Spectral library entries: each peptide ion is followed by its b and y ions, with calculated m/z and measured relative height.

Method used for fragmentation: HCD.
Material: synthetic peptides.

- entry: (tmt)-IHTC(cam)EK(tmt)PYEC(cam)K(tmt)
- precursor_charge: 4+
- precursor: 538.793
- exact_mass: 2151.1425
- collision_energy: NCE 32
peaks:
{240.660, 0.16} = b2++
{268.657, 0.05} = y2++
{291.184, 0.14} = b3++
{343.254, 0.17} = b1+
{371.199, 0.13} = b4++
{376.276, 0.24} = y1+
{409.902, 1.00} = b6+++
{414.710, 0.02} = y4++
{435.721, 0.18} = b5++
{442.253, 0.16} = b7+++
{463.236, 0.49} = y5++
{480.313, 0.43} = b2+
{496.608, 0.23} = b8+++
{524.604, 0.02} = y8+++
{536.306, 0.52} = y2+
{539.622, 0.50} = b9+++
{558.286, 0.07} = y9+++
{581.361, 0.06} = b3+
{614.350, 0.81} = b6++
{641.865, 0.31} = y6++
{665.349, 0.41} = y3+
{706.386, 0.22} = y7++
{744.408, 0.05} = b8++
{786.402, 0.28} = y8++
{808.929, 0.05} = b9++
{828.412, 0.17} = y4+
{836.926, 0.09} = y9++
{870.434, 0.04} = b5+
{925.465, 0.42} = y5+

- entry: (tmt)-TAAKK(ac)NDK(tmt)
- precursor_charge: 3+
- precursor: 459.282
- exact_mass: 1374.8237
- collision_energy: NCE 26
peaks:
{301.197, 0.17} = b4++
{303.176, 0.04} = y3++
{376.276, 0.63} = y1+
{386.250, 0.43} = b5++
{388.229, 0.33} = y4++
{402.255, 0.19} = b2+
{443.271, 0.12} = b6++
{473.292, 0.05} = b3+
{491.303, 0.80} = y2+
{500.785, 0.08} = b7++
{601.387, 0.27} = b4+
{605.346, 1.00} = y3+
{771.493, 0.03} = b5+
{775.451, 0.26} = y4+

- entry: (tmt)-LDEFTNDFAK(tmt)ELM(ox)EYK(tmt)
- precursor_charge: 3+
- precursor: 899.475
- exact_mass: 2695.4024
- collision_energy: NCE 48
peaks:
{343.254, 0.33} = b1+
{376.276, 0.43} = y1+
{458.281, 1.00} = b2+
{539.339, 0.25} = y2+
{587.324, 0.49} = b3+
{668.382, 0.11} = y3+
{734.392, 0.19} = b4+
{820.440, 0.05} = b10++
{835.440, 0.07} = b5+
{884.962, 0.04} = b11++
{949.483, 0.05} = b6+
{1064.510, 0.26} = b7+
{1211.578, 0.05} = b8+
{1282.615, 0.04} = b9+

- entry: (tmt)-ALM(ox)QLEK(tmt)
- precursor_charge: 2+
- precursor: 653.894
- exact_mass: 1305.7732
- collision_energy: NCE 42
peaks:
{301.207, 1.00} = b1+
{376.276, 0.51} = y1+
{414.291, 0.41} = b2+
{505.318, 0.23} = y2+
{561.327, 0.04} = b3+
{618.402, 0.17} = y3+
{689.385, 0.02} = b4+
{746.461, 0.09} = y4+
{802.469, 0.02} = b5+

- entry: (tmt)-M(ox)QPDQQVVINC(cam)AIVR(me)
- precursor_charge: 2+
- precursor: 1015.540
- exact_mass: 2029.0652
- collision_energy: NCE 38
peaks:
{189.135, 0.97} = y1+
{472.324, 0.09} = y4+
{505.264, 0.45} = b2+
{632.355, 0.15} = y5+
{717.344, 0.16} = b4+
{746.398, 0.27} = y6+
{859.482, 0.31} = y7+
{958.550, 0.47} = y8+
{973.461, 0.15} = b6+
{1057.619, 0.29} = y9+
{1072.529, 0.18} = b7+
{1171.598, 0.20} = b8+
{1185.677, 0.19} = y10+
{1313.736, 0.76} = y11+
{1428.763, 0.14} = y12+
{1525.816, 1.00} = y13+
{1653.874, 0.19} = y14+

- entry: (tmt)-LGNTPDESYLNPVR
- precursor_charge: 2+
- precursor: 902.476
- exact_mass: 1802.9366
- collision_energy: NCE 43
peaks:
{175.119, 1.00} = y1+
{343.254, 0.70} = b1+
{371.240, 0.60} = y3+
{400.276, 0.46} = b2+
{485.283, 0.21} = y4+
{514.319, 0.80} = b3+
{615.366, 0.68} = b4+
{761.430, 0.10} = y6+
{827.446, 0.34} = b6+
{848.462, 0.33} = y7+
{956.489, 0.21} = b7+
{977.505, 0.73} = y8+
{1043.521, 0.31} = b8+
{1092.532, 0.11} = y9+
{1189.585, 0.35} = y10+
{1206.584, 0.15} = b9+
{1461.697, 0.16} = y13+

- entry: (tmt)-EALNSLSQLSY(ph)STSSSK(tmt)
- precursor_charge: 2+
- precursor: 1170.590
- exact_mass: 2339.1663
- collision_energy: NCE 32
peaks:
{359.213, 0.93} = b1+
{376.276, 0.97} = y1+
{430.250, 0.88} = b2+
{463.308, 0.55} = y2+
{543.334, 1.00} = b3+
{550.340, 0.47} = y3+
{637.372, 0.45} = y4+
{657.377, 0.85} = b4+
{738.419, 0.26} = y5+
{744.409, 0.69} = b5+
{825.452, 0.47} = y6+
{857.493, 0.89} = b6+
{944.525, 0.60} = b7+
{1068.481, 0.30} = y7+
{1072.584, 0.78} = b8+
{1155.513, 0.90} = y8+
{1185.668, 0.66} = b9+
{1268.597, 0.43} = y9+
{1272.700, 0.18} = b10+
{1483.688, 0.62} = y11+
{1515.729, 0.10} = b11+
{1596.772, 0.14} = y12+
{1683.804, 0.25} = y13+
{1797.847, 0.18} = y14+
{1981.968, 0.09} = y16+

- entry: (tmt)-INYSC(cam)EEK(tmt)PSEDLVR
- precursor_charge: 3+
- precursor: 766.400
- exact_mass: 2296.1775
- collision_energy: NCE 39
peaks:
{175.119, 0.90} = y1+
{274.187, 0.14} = y2+
{343.254, 0.45} = b1+
{387.271, 1.00} = y3+
{457.297, 0.37} = b2+
{502.298, 0.26} = y4+
{586.845, 0.23} = y8++
{620.361, 0.21} = b3+
{651.367, 0.24} = y9++
{707.393, 0.20} = b4+
{741.887, 0.59} = b8++
{815.426, 0.68} = y7+
{839.419, 0.15} = y12++
{898.451, 0.12} = b11++
{955.964, 0.73} = b12++
{977.973, 0.25} = y14++
{996.466, 0.11} = b6+
{1012.506, 0.16} = b13++
{1062.040, 0.20} = b14++
{1125.508, 0.22} = b7+

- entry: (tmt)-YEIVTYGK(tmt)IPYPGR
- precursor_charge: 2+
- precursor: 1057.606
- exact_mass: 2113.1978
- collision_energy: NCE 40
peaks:
{175.119, 0.15} = y1+
{329.193, 0.20} = y3+
{393.234, 0.35} = b1+
{492.257, 0.03} = y4+
{522.276, 1.00} = b2+
{589.309, 0.41} = y5+
{635.360, 0.39} = b3+
{702.393, 0.08} = y6+
{706.913, 0.16} = b8++
{734.429, 0.18} = b4+
{763.455, 0.06} = b9++
{835.476, 0.11} = b5+
{893.513, 0.03} = b11++
{970.550, 0.03} = b13++
{998.540, 0.03} = b6+
{1055.561, 0.05} = b7+
{1059.651, 0.02} = y7+
{1116.673, 0.06} = y8+
{1279.736, 0.05} = y9+
{1380.784, 0.08} = y10+
{1412.819, 0.02} = b8+
{1479.852, 0.04} = y11+

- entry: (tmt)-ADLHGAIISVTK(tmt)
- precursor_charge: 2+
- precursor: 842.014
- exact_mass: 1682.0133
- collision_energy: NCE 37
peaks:
{301.207, 0.15} = b1+
{376.276, 0.76} = y1+
{397.722, 0.11} = b6++
{416.234, 1.00} = b2+
{477.323, 0.31} = y2+
{529.318, 0.35} = b3+
{663.424, 0.32} = y4+
{666.377, 0.27} = b4+
{723.399, 0.19} = b5+
{776.508, 0.22} = y5+
{794.436, 0.28} = b6+
{889.592, 0.13} = y6+
{907.520, 0.23} = b7+
{960.629, 0.08} = y7+
{1017.651, 0.24} = y8+
{1020.604, 0.15} = b8+
{1107.636, 0.07} = b9+
{1154.709, 0.07} = y9+
{1267.794, 0.04} = y10+

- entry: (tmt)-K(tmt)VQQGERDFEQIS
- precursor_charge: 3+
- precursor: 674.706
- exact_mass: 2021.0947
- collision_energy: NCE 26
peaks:
{106.050, 0.10} = y1+
{219.134, 0.34} = y2+
{294.218, 0.14} = b1++
{343.752, 0.21} = b2++
{347.193, 0.03} = y3+
{407.781, 0.28} = b3++
{471.810, 0.17} = b4++
{564.843, 0.14} = b6++
{623.304, 0.03} = y5+
{642.893, 0.03} = b7++
{700.407, 0.17} = b8++
{838.462, 0.31} = b10++
{902.491, 1.00} = b11++
{959.033, 0.07} = b12++
{1080.496, 0.03} = y9+

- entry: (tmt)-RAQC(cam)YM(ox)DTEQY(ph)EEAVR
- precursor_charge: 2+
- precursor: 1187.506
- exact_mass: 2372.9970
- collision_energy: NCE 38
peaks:
{175.119, 1.00} = y1+
{274.187, 0.17} = y2+
{345.224, 0.51} = y3+
{386.271, 0.37} = b1+
{457.308, 0.09} = b2+
{474.267, 0.37} = y4+
{585.367, 0.18} = b3+
{603.310, 0.06} = y5+
{764.840, 0.06} = b10++
{846.339, 0.08} = y6+
{908.461, 0.10} = b5+
{974.398, 0.18} = y7+
{1103.441, 0.05} = y8+
{1170.523, 0.13} = b7+
{1204.488, 0.66} = y9+
{1319.515, 0.07} = y10+

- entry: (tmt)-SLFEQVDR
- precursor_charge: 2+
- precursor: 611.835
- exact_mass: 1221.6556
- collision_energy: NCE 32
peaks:
{175.119, 1.00} = y1+
{290.146, 0.04} = y2+
{317.202, 0.18} = b1+
{389.214, 0.03} = y3+
{430.286, 0.20} = b2+
{517.273, 0.19} = y4+
{577.355, 0.24} = b3+
{646.315, 0.05} = y5+
{706.397, 0.33} = b4+
{793.384, 0.10} = y6+
{834.456, 0.26} = b5+
{906.468, 0.09} = y7+
{933.524, 0.09} = b6+
{1048.551, 0.35} = b7+

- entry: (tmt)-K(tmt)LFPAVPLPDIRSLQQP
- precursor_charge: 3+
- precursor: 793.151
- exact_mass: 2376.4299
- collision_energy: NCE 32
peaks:
{116.071, 0.04} = y1+
{294.218, 0.02} = b1++
{350.760, 0.06} = b2++
{424.294, 0.34} = b3++
{472.820, 0.04} = b4++
{508.339, 0.68} = b5++
{527.288, 0.05} = y9++
{557.873, 1.00} = b6++
{587.428, 0.02} = b1+
{606.399, 0.04} = b7++
{632.356, 0.04} = y11++
{662.941, 0.16} = b8++
{700.512, 0.03} = b2+
{768.981, 0.06} = b10++
{841.489, 0.23} = y7+
{847.581, 0.08} = b3+
{956.516, 0.02} = y8+
{1015.670, 0.08} = b5+
{1053.569, 0.27} = y9+
{1067.661, 0.03} = b15++
{1114.739, 0.20} = b6+
{1131.691, 0.03} = b16++
{1166.653, 0.04} = y10+
{1263.706, 0.35} = y11+
{1324.876, 0.01} = b8+
{1362.774, 0.01} = y12+
{1530.864, 0.03} = y14+